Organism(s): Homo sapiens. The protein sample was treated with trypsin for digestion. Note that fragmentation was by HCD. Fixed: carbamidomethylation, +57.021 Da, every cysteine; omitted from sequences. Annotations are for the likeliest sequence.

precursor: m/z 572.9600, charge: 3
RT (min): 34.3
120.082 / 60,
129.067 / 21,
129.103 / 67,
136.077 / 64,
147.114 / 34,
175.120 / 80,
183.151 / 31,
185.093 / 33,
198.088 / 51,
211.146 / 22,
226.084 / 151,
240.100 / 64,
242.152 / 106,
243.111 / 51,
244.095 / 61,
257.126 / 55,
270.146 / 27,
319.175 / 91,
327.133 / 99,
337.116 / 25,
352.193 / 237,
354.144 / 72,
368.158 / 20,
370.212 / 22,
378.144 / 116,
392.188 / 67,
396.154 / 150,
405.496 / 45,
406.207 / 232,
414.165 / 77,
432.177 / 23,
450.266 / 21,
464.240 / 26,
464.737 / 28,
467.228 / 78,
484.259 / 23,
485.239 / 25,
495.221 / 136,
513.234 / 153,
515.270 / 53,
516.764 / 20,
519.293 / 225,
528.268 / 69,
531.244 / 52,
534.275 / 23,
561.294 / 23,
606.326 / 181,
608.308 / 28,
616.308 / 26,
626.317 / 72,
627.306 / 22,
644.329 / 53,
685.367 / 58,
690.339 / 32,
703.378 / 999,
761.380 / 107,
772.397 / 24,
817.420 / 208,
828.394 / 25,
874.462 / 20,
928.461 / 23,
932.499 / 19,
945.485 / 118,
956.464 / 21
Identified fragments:
y(1) 175.120
y(3) 319.175
y(4) 406.207
y(5) 519.293
y(6) 606.326
y(7) 703.378
y(7)²⁺ 352.193
y(8) 817.420
y(9) 945.485
b(2) 244.095
b(4) 432.177
b(5) 531.244
b(6) 644.329
y(7)-H2O 685.367
y(9)-NH3 928.461
y(9)-H2O²⁺ 464.240
y(10)-H2O²⁺ 528.268
b(2)-H2O 226.084
b(3)-H2O 327.133
b(4)-H2O 414.165
b(5)-H2O 513.234
b(6)-H2O 626.317
b(6)-NH3 627.306
PS internal 185.093
LQ internal 242.152
QN internal 243.111
QQ internal 257.126
LQQ internal 370.212
LQQN internal 484.259
y(9)-H2O²⁺ isotope 464.737
Candidate sequences:
  ENTSVLQQNPSLSGSR - 99%
Modifications: none
Formula: C69H117N23O28
Error: +8.3 ppm
Measured neutral mass: 1715.858 Da